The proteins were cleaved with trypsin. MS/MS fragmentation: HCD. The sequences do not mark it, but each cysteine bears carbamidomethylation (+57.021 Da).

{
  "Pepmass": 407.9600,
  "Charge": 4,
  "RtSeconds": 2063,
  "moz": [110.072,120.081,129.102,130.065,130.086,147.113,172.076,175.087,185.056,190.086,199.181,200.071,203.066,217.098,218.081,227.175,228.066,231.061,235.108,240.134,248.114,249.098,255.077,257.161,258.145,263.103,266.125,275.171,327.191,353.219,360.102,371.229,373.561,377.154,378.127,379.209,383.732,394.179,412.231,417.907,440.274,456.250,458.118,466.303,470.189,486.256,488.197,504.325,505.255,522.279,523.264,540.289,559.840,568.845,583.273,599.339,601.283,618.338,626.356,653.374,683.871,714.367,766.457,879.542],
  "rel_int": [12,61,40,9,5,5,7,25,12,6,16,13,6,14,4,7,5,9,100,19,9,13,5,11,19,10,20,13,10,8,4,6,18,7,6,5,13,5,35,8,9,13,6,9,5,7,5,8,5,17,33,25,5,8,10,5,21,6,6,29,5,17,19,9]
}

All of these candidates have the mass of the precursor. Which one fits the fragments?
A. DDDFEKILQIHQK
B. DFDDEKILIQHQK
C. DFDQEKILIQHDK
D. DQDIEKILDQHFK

Choice B, DFDDEKILIQHQK. Matched b and y ions: 12 for A, 18 for B, 7 for C and 1 for D.

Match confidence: highly likely
Fragment annotation:
| m/z | ion |
|---|---|
| 235.108 | a(2) |
| 120.081 | imm. F |
| 129.102 | y(1)-H2O |
| 412.231 | y(3) |
| 523.264 | y(4)-NH3 |
| 653.374 | y(5) |
| 540.289 | y(4) |
| 266.125 | internal-QH |
| 258.145 | y(2)-NH3 |
| 766.457 | y(6) |
| 522.279 | y(4)-H2O |
| 199.181 | internal-IL-CO |
| 456.250 | y(11)+++ |
| 383.732 | y(6)++ |
| 275.171 | y(2) |
| 110.072 | imm. H |
| 257.161 | y(2)-H2O |
| 327.191 | y(5)++ |
| 263.103 | b(2) |
| 879.542 | y(7) |
| 231.061 | internal-DD |
| 440.274 | y(7)++ |
| 353.219 | internal-EKI-H2O |
| 504.325 | y(8)++ |
| 417.907 | y(10)+++ |
| 568.845 | y(9)++ |
| 486.256 | internal-DEKI |
| 227.175 | internal-IL |
| 626.356 | y(10)++ |
| 203.066 | internal-DD-CO |
| 371.229 | internal-EKI |
| 378.127 | b(3) |
| 488.197 | internal-DDEK |
| 130.086 | y(1)-NH3 |
| 147.113 | y(1) |
| 559.840 | y(9)-H2O++ |
| 683.871 | y(11)++ |
| 379.209 | y(12)++++ |
| 360.102 | internal-DDE |